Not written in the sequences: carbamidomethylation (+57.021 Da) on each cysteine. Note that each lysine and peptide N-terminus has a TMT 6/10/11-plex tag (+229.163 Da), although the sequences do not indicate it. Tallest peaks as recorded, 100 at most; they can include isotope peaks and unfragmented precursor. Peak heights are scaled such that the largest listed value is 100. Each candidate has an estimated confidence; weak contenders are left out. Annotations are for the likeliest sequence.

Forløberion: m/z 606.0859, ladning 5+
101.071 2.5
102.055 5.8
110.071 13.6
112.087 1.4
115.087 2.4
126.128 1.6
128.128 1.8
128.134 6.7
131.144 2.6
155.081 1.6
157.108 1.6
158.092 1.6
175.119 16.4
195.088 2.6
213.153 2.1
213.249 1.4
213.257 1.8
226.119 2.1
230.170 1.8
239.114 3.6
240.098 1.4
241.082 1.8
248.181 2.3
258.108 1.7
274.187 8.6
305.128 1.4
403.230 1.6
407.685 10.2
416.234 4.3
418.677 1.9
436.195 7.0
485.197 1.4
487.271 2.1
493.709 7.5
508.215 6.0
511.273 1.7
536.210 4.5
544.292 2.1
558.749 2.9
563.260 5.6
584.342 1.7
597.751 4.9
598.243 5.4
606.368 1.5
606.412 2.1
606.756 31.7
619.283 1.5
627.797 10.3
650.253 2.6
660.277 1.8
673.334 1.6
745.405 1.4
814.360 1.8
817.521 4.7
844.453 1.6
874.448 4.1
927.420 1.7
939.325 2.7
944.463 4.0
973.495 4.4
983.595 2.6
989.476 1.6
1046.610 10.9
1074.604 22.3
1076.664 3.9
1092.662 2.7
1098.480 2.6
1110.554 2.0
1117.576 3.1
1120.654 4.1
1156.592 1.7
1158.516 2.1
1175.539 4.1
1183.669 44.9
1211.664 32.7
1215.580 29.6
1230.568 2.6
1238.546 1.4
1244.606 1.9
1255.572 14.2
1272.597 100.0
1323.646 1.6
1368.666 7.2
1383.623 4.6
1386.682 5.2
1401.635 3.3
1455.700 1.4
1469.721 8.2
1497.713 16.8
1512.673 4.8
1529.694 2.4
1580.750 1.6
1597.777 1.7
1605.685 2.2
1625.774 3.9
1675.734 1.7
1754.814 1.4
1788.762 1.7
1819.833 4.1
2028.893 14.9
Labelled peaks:
mz,ion
1272.597,b11
1215.580,b10
1497.713,b13
175.119,y1
1255.572,b11-NH3
627.797,b11-H2O²⁺
1469.721,a13
128.134,tag reporter
102.055,Imm-E
1512.673,y12-NH3
1383.623,y11-H2O
416.234,b2
1175.539,y9
874.448,y6
944.463,b7
1625.774,b14
1401.635,y11
131.144,tag reporter
101.071,Imm-Q
1529.694,y12
1158.516,y9-NH3
226.119,PQ internal
544.292,b4
487.271,b3
1244.606,a11
128.128,tag reporter
230.170,tag ion
258.108,QE internal
1597.777,a14
158.092,y1-NH3
989.476,y7
155.081,GP internal
157.108,y1-H2O
126.128,tag reporter
673.334,b5
112.087,Imm-R-NH3
745.405,y5
1754.814,b15
240.098,QE-H2O internal
Candidate: ADAGEDRVGDGPQQEPGEDEERRER
Posterior probability: 99%
Lower-ranked matches: none
Mods: only the fixed ones
Chemical formula: C117[13C]4H193N40[15N]O50
Monoisotopic mass: 3025.3925 Da
Precursor mass error: +0.2 ppm
Bond coverage: 15 of 24
Precursor neutral mass: 3025.393 Da

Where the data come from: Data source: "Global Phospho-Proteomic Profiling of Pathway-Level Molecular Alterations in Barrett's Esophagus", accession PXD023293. Sample organism: Homo sapiens. Experimental condition: material: esophageal biopsy; multiplexed: Barrett's esophagus, paired adjacent normal and non-Barrett's control biopsies. Digestion enzyme: trypsin. Recorded on Q Exactive HF-X. Fragment peaks have been charge-reduced to 1+ wherever their charge could be determined.